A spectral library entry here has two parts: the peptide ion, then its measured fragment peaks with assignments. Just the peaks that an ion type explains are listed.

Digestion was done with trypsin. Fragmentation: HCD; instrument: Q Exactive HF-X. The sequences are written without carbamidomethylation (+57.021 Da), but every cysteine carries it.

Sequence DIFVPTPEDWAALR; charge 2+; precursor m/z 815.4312
- 120.083/35.6 = F immonium
- 171.115/4.9 = int PT-CO
- 175.122/3.4 = y1
- 199.111/6.8 = int PT
- 201.126/17.9 = a2
- 219.152/8.7 = int FV-CO
- 229.122/50.5 = b2
- 233.168/1.9 = int IF-CO
- 247.147/2.7 = int FV
- 261.164/1.7 = int IF
- 288.207/1.2 = y2
- 298.180/1.0 = int VPT
- 358.180/1.3 = b3-H2O
- 359.246/1.9 = y3
- 376.192/68.3 = b3
- 430.285/1.2 = y4
- 447.267/3.1 = a4
- 475.262/5.5 = b4
- 479.250/13.8 = y8++
- 529.776/2.1 = y9++
- 578.302/6.8 = y10++
- 616.363/10.9 = y5
- 627.837/2.5 = y11++
- 731.393/2.9 = y6
- 957.492/15.6 = y8
- 1058.543/3.5 = y9
- 1137.585/3.6 = y10-H2O
- 1155.596/100.0 = y10
- 1254.662/4.1 = y11
- 1401.729/1.5 = y12
P(correct): 99%

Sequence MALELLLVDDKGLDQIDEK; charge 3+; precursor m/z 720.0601
- 104.055/60.7 = M immonium
- 129.104/21.0 = y1-H2O
- 130.071/28.9 = y2-NH3++
- 130.088/9.6 = y1-NH3
- 147.115/18.3 = y1
- 157.136/10.8 = int AL-CO
- 175.093/90.0 = a2
- 185.132/9.7 = int AL
- 199.183/16.5 = int LL-CO
- 203.088/100.0 = b2
- 215.143/21.5 = int LE-CO
- 227.179/25.1 = int LL
- 243.138/51.6 = int LE
- 258.148/24.1 = y2-H2O
- 276.160/44.8 = y2
- 314.174/20.8 = int ALE
- 316.174/33.4 = b3
- 340.265/9.4 = int LLL
- 356.222/38.0 = int LEL
- 391.189/18.8 = y3
- 427.259/14.7 = int ALEL
- 445.219/27.0 = b4
- 469.309/19.0 = int LELL
- 558.303/12.2 = b5
- 580.800/9.8 = y10++
- 632.338/34.1 = y5
- 638.316/11.4 = y11++
- 687.852/29.7 = y12++
- 744.394/44.5 = y13++
- 747.362/12.7 = y6
- 800.935/49.6 = y14++
- 857.479/45.8 = y15++
- 913.497/10.2 = y16-NH3++
- 917.469/29.3 = y8
- 922.003/34.2 = y16++
- 978.543/48.0 = y17++
- 1014.061/35.4 = y18++
- 1045.556/10.6 = y9
- 1160.588/10.2 = y10
- 1275.627/25.2 = y11
- 1374.695/22.0 = y12
- 1487.770/13.5 = y13
P(correct): 99%

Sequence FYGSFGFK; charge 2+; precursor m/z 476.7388
- 120.083/100.0 = F immonium
- 129.104/6.7 = y1-H2O
- 130.088/2.6 = y1-NH3
- 136.078/48.6 = Y immonium
- 147.115/7.5 = y1
- 274.124/1.3 = int GSF-H2O
- 283.148/44.0 = a2
- 292.134/1.3 = int GSF
- 294.185/4.6 = y2
- 311.143/3.2 = b2
- 349.155/3.9 = int GSFG
- 351.208/8.1 = y3
- 498.278/5.6 = y4
- 585.311/4.0 = y5
- 624.317/3.0 = y6-H2O
- 641.279/1.0 = b6-H2O
- 642.334/55.1 = y6
- 805.399/22.6 = y7
P(correct): 99%

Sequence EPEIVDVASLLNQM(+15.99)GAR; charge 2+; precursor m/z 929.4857
- 102.057/22.4 = a1
- 175.122/100.0 = y1
- 209.095/13.9 = b2-H2O
- 227.107/13.8 = b2
- 338.140/63.7 = b3-H2O
- 340.193/15.0 = int PEI
- 356.150/17.3 = b3
- 451.227/66.7 = b4-H2O
- 469.234/17.3 = b4
- 550.296/50.8 = b5-H2O
- 554.291/13.8 = int PEIVD
- 568.308/16.4 = b5
- 628.330/12.2 = y6-CH4SO
- 665.325/33.0 = b6-H2O
- 683.335/15.4 = b6
- 692.324/31.3 = y6
- 741.406/11.4 = y7-CH4SO
- 764.392/15.0 = b7-H2O
- 782.404/12.8 = b7
- 805.410/37.8 = y7
- 918.493/18.2 = y8
- 941.530/19.7 = y9-CH4SO
- 1005.525/56.5 = y9
- 1012.572/25.4 = y10-CH4SO
- 1076.566/77.5 = y10
- 1175.631/24.1 = y11
- 1226.661/22.2 = y12-CH4SO
- 1290.667/53.7 = y12
- 1325.729/16.2 = y13-CH4SO
- 1389.735/34.2 = y13
P(correct): 99%

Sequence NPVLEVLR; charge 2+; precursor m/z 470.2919
- 169.136/37.4 = int PV-CO
- 175.122/26.0 = y1
- 184.111/11.4 = a2
- 195.079/9.7 = b2-NH3
- 197.131/17.6 = int PV
- 212.106/17.7 = b2
- 271.180/4.3 = y2-NH3
- 288.208/9.4 = y2
- 293.166/6.7 = b3-H2O
- 294.149/24.5 = b3-NH3
- 311.176/20.7 = b3
- 387.277/47.4 = y3
- 413.270/24.6 = y7++
- 498.311/8.1 = y4-H2O
- 516.322/55.1 = y4
- 629.407/100.0 = y5
- 728.476/36.5 = y6
- 825.531/6.0 = y7
P(correct): 99%